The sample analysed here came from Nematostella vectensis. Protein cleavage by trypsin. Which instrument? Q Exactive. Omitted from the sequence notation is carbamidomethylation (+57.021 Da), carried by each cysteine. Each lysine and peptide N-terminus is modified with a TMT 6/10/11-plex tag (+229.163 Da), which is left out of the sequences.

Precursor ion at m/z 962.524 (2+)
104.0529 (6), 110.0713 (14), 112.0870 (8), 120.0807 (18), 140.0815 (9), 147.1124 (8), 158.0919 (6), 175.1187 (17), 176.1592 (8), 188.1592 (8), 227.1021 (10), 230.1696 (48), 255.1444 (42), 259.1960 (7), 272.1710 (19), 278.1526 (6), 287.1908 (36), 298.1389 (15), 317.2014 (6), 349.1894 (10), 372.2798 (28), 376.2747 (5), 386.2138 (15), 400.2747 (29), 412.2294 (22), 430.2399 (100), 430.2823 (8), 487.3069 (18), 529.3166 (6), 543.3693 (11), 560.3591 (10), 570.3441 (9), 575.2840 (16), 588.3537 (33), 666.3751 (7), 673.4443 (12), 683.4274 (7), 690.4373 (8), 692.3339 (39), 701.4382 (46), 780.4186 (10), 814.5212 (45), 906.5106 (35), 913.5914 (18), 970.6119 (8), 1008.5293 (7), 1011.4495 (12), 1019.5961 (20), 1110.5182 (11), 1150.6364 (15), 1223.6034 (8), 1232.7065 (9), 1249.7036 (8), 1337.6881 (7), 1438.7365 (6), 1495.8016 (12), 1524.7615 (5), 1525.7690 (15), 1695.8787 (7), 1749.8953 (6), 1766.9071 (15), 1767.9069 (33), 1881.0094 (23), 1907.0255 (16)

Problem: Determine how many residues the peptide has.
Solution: The peptide has 16 residues.

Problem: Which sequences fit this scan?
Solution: GISTLIVGFDFDGTPR
Match probability: 99%

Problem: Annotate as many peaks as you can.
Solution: 430.24 is y4, 230.17 is cleaved tag, 701.44 is b5, 814.52 is b6, 255.14 is y2-NH3, 692.33 is y6, 287.19 is b1, 588.35 is b4, 400.27 is b2, 372.28 is a2, 412.23 is y4-H2O, 272.17 is y2, 913.59 is b7, 487.31 is b3, 120.08 is imm. F, 175.12 is y1, 673.44 is a5, 1011.45 is y9, 1110.52 is y10, 560.36 is a4, 570.34 is b4-H2O, 1232.71 is b10, 1223.60 is y11, 112.09 is imm. R-NH3, 970.61 is b8, 683.43 is b5-H2O, 259.20 is a1, 158.09 is y1-NH3, 1524.76 is y14